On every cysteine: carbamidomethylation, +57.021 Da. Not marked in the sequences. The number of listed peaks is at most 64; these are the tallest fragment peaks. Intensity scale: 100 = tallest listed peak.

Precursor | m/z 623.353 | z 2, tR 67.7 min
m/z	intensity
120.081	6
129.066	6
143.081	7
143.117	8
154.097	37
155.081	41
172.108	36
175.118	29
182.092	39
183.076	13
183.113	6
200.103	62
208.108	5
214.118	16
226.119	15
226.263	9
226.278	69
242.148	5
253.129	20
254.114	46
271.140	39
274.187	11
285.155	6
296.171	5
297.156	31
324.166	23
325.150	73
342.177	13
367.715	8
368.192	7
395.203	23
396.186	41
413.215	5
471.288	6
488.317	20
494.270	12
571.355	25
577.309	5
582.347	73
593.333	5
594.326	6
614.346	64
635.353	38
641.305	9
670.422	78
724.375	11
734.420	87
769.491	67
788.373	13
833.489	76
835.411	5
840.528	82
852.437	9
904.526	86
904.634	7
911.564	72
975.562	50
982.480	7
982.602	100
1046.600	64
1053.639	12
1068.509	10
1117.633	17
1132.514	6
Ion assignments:
m/z 175.118: y1
m/z 274.187: y2
m/z 488.317: y4
m/z 635.353: y5
m/z 734.420: y6
m/z 367.715: y6++
m/z 833.489: y7
m/z 904.526: y8
m/z 975.562: y9
m/z 1046.600: y10
m/z 1117.633: y11
m/z 200.103: b2
m/z 271.140: b3
m/z 342.177: b4
m/z 413.215: b5
m/z 471.288: y4-NH3
m/z 571.355: y5-CH4SO
m/z 670.422: y6-CH4SO
m/z 769.491: y7-CH4SO
m/z 840.528: y8-CH4SO
m/z 911.564: y9-CH4SO
m/z 982.602: y10-CH4SO
m/z 1053.639: y11-CH4SO
m/z 182.092: b2-H2O
m/z 183.076: b2-NH3
m/z 253.129: b3-H2O
m/z 254.114: b3-NH3
m/z 324.166: b4-H2O
m/z 325.150: b4-NH3
m/z 395.203: b5-H2O
m/z 396.186: b5-NH3
m/z 494.270: b6-H2O
m/z 593.333: b7-H2O
m/z 594.326: b7-NH3
m/z 172.108: a2
m/z 614.346: p-H2O++
m/z 143.081: int AA
m/z 214.118: int AAA
m/z 242.148: int AAV
m/z 285.155: int AAAA
Proposed sequence: QAAAAVVM[Oxidation]TLVR, 0.99
Modified residues: oxidation on M8 | Elemental formula: C53H96N16O16S | Calculated mass: 1244.6911 Da

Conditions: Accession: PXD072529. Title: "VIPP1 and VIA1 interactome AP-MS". The study's record names Synechocystis sp. PCC 6803 and Chlamydomonas reinhardtii. The study identifies interaction partners of the chloroplast protein VIA1 and the thylakoid remodelling factor VIPP1, using FLAG and anti-VIPP1 co-immunoprecipitation with mass spectrometry in Chlamydomonas reinhardtii under standard and high light, in wild type and via1 backgrounds, with bead-only or untagged controls. A FLAG IP of a tagged VIA1 ortholog in Synechocystis sp. PCC 6803 tests conservation. Conditions of this sample: extract: co-immunoprecipitation eluate, in-gel trypsin digest. Proteolysis: trypsin. The peptide ions were fragmented by HCD.